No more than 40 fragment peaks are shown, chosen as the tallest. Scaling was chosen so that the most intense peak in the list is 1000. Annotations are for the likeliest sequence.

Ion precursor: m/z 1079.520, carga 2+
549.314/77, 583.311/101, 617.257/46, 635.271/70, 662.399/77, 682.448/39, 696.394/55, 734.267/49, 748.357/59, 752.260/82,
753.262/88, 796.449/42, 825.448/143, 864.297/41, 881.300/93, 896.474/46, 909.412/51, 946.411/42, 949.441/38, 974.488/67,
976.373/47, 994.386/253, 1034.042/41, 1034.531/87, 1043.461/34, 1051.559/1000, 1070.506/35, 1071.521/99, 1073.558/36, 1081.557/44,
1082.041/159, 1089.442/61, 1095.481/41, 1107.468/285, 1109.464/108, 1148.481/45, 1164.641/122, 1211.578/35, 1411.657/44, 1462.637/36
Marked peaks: 549.314 y4, 662.399 y5, 752.260 b6, 881.300 b7, 976.373 b8-18, 994.386 b8, 1034.531 y8-17, 1051.559 y8, 1070.506 prec-18^2, 1107.468 b9, 1164.641 y9
Potential peptides:
- IM(ox)DSC(pam)DELIPEYLNFIR (almost certain, 99%)
Mods: oxidation on M2 and propionamide on C5
Formula: C95H148N22O31S2
Bond coverage: 6 of 16
From protein: Heat shock protein HSP 90-beta (HSP90AB1, P08238)
Protein's organism: Homo sapiens
Termini: one end was not made by the enzyme

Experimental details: The specimen is from Homo sapiens. Proteolysis: trypsin. The measurements were made on timsTOF Pro.